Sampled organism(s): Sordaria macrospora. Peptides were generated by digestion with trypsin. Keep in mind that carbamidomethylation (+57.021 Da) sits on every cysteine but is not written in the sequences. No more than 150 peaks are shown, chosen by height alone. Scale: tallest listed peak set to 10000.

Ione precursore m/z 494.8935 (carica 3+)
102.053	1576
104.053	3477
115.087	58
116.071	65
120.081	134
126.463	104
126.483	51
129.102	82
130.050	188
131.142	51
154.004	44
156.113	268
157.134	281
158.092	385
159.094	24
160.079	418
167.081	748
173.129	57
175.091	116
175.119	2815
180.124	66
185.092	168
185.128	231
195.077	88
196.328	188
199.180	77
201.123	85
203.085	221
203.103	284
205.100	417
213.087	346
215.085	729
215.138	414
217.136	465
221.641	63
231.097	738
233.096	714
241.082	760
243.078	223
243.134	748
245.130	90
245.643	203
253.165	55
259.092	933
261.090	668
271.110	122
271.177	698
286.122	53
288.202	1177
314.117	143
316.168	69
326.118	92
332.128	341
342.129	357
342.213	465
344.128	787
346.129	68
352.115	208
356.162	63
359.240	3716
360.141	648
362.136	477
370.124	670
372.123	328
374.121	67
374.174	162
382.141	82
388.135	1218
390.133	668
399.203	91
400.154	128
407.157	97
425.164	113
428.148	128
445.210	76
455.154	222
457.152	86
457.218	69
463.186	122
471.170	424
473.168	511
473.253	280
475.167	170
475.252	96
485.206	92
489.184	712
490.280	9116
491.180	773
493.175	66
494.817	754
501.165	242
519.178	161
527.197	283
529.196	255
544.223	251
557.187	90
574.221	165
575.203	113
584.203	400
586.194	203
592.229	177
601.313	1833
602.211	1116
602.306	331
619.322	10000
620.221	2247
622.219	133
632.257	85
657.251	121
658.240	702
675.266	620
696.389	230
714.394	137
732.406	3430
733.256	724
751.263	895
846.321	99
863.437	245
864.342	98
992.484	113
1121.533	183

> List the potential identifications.
MTEEEMLEMALR - very strong

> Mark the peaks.
imm. M 104.053, internal AL-CO 157.134, y1-NH3+ 158.092, y1-NH3+ isotope 159.094, internal MA-CO 175.091, y1+ 175.119, y3++ 180.124, internal AL 185.128, internal MA 203.085, internal TE-CO 203.103, a2+ 205.100, internal TE-H2O 213.087, b2-H2O+ 215.085, internal LE-CO 215.138, internal ML-CO 217.136, internal TE 231.097, b2+ 233.096, internal EE-H2O 241.082, internal EM-H2O 243.078, internal LE 243.134, internal ML 245.130, y4++ 245.643, internal EE 259.092, internal EM 261.090, y2-NH3+ 271.177, y2+ 288.202, internal EMA-H2O 314.117, internal MAL 316.168, internal EMA 332.128, internal TEE-H2O 342.129, y3-NH3+ 342.213, b3-H2O+ 344.128, internal EML-H2O 356.162, y3+ 359.240, internal TEE 360.141, b3+ 362.136, internal EEE-H2O 370.124, internal EEM-H2O 372.123, internal EML 374.174, internal EEE 388.135, internal EEM 390.133, internal LEMA 445.210, a4+ 463.186, b4-H2O+ 473.168, y4-NH3+ 473.253, internal TEEE 489.184, y4+ 490.280, b4+ 491.180, internal EEEM 519.178, a5+ 592.229, y5-H2O+ 601.313, b5-H2O+ 602.211, y5+ 619.322, b5+ 620.221, y6-H2O+ 714.394, y6+ 732.406, b6-H2O+ 733.256, b6+ 751.263, b7+ 864.342, y8+ 992.484, y9+ 1121.533

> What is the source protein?
UBX domain-containing protein (SMACR_01455, A0A8S8ZTB5), residues 403 to 414.

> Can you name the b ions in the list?
b2, b3, b4, b5, b6 and b7.

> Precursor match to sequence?
Theory gives m/z 494.8928; the error is then +1.5 ppm.

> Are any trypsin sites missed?
The peptide contains none.